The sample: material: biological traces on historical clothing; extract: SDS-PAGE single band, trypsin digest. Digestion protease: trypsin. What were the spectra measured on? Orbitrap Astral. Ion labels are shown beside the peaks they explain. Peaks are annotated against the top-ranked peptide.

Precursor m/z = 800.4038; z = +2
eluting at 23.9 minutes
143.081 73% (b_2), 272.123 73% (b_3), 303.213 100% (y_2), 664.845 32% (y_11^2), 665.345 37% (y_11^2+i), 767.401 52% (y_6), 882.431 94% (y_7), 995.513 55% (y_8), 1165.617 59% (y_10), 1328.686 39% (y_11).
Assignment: AAEYGLIDSVYDKR, confident
Mods: none
Molecular formula: C71H110N18O24
Theoretical neutral mass: 1598.7940 Da
Explained intensity: 100%
Bond coverage: 7 of 13
Order taken from the database: G5-L6, S9-D12, K13-R14